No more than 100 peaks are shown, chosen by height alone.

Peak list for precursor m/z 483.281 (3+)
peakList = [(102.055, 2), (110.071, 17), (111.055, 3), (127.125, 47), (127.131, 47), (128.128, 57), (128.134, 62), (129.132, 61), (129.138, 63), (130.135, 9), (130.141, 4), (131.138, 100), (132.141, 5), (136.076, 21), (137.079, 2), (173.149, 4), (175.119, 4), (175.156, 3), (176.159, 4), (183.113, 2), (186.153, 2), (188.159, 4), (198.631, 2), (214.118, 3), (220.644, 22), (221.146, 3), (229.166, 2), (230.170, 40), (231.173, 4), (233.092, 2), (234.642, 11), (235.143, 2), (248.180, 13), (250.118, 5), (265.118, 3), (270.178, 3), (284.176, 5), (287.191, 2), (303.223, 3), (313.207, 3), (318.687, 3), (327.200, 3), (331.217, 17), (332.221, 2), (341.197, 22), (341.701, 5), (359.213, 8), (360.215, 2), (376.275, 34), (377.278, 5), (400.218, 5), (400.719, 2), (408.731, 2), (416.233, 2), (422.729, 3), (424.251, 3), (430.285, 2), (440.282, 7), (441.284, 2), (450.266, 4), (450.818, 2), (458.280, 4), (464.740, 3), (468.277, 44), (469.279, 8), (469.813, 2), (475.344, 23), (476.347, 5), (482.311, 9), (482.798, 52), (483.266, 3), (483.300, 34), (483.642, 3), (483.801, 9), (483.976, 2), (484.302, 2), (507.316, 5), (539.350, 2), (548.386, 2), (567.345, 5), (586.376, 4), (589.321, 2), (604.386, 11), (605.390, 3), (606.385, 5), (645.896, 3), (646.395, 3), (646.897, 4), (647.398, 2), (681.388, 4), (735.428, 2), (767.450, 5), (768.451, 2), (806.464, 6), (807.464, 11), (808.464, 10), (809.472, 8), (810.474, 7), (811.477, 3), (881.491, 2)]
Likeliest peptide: [+229.1629]-THVNYEVK[+229.1629]
Confidence in the match: confident, 99%
Modifications: a TMT 6/10/11-plex tag on the N-terminus and a TMT 6/10/11-plex tag on K8 | Formula: C60[13C]8H108N14[15N]2O18 | Protein match: Trifunctional enzyme subunit alpha, mitochondrial (HADHA, A0A669EGE5) | Species: Oreochromis niloticus | Precursor neutral mass: 1446.821 Da
Annotated peaks:
mz,ion
102.055,immonium E
110.071,immonium H
127.125,reporter
127.131,reporter
128.128,reporter
128.134,reporter
129.132,reporter
129.138,reporter
130.135,reporter
130.141,reporter
131.138,reporter
132.141,reporter isotope
136.076,immonium Y
137.079,immonium Y isotope
214.118,int VN
230.170,intact tag
231.173,intact tag isotope
234.642,b2^2+
235.143,b2^2+ isotope
284.176,b3^2+
303.223,a1
331.217,b1
332.221,b1 isotope
341.197,b4^2+
341.701,b4^2+ isotope
376.275,y1
377.278,y1 isotope
422.729,b5^2+
440.282,a2
441.284,a2 isotope
450.266,b2-18
468.277,b2
469.279,b2 isotope
475.344,y2
476.347,y2 isotope
539.350,a3
567.345,b3
586.376,y3-18
604.386,y3
605.390,y3 isotope
681.388,b4
767.450,y4
768.451,y4 isotope
881.491,y5

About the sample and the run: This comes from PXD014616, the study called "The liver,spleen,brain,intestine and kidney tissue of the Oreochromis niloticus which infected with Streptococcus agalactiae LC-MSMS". Organism: Oreochromis niloticus niloticus. Nile tilapia were infected with a virulent Streptococcus agalactiae strain (HN016) or its attenuated passage-derived strain (YM001), alongside uninfected controls, to study how the pathogen causes acute meningitis. Host tissues were analysed by TMT-labelled quantitative proteomics with high-pH peptide fractionation. Conditions of this sample: fraction: 10. The peptides come from proteins digested with trypsin. Data were collected with HCD fragmentation on Q Exactive.